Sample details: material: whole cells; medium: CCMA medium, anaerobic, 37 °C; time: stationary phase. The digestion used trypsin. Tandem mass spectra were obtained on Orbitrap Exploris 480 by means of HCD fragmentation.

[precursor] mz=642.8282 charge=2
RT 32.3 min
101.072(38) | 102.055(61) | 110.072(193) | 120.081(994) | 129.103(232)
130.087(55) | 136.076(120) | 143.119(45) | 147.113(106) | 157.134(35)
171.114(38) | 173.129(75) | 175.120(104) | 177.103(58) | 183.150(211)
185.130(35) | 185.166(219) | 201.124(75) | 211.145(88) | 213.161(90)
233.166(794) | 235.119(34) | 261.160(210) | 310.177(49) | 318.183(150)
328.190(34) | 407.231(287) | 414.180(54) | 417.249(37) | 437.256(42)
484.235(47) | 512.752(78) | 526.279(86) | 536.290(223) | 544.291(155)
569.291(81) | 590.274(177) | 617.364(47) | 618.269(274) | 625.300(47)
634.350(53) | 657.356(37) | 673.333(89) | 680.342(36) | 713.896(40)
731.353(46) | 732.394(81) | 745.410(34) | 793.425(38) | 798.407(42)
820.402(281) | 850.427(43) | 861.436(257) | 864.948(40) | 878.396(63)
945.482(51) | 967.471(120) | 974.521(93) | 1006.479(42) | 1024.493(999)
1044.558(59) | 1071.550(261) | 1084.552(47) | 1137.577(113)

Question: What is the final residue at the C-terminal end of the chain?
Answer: Lysine, written K.

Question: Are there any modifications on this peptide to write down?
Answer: None.

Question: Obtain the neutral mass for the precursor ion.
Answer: It is 1283.642 Da, since (m/z − 1.00728) × 2 gives that value.

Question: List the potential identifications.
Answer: FLGFFEHPYK
Est. probability: 99%
Close rivals: nothing close

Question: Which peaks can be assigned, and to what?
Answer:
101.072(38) unassigned | 102.055(61) Imm-E | 110.072(193) Imm-H | 120.081(994) Imm-F | 129.103(232) y1-H2O
130.087(55) y1-NH3 | 136.076(120) Imm-Y | 143.119(45) LG-CO internal | 147.113(106) y1 | 157.134(35) unassigned
171.114(38) LG internal | 173.129(75) unassigned | 175.120(104) unassigned | 177.103(58) unassigned | 183.150(211) unassigned
185.130(35) unassigned | 185.166(219) unassigned | 201.124(75) unassigned | 211.145(88) unassigned | 213.161(90) unassigned
233.166(794) a2 | 235.119(34) HP internal | 261.160(210) b2 | 310.177(49) y2 | 318.183(150) b3
328.190(34) unassigned | 407.231(287) y3 | 414.180(54) FEH internal | 417.249(37) unassigned | 437.256(42) unassigned
484.235(47) y7(2+) | 512.752(78) y8(2+) | 526.279(86) y4-H2O | 536.290(223) unassigned | 544.291(155) y4
569.291(81) y9(2+) | 590.274(177) unassigned | 617.364(47) unassigned | 618.269(274) unassigned | 625.300(47) unassigned
634.350(53) unassigned | 657.356(37) unassigned | 673.333(89) y5 | 680.342(36) unassigned | 713.896(40) unassigned
731.353(46) unassigned | 732.394(81) unassigned | 745.410(34) unassigned | 793.425(38) unassigned | 798.407(42) unassigned
820.402(281) y6 | 850.427(43) unassigned | 861.436(257) unassigned | 864.948(40) unassigned | 878.396(63) unassigned
945.482(51) unassigned | 967.471(120) y7 | 974.521(93) unassigned | 1006.479(42) y8-H2O | 1024.493(999) y8
1044.558(59) unassigned | 1071.550(261) unassigned | 1084.552(47) unassigned | 1137.577(113) y9

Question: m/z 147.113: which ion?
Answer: That peak, m/z 147.113, is y1: the last residue (K), charge 1+.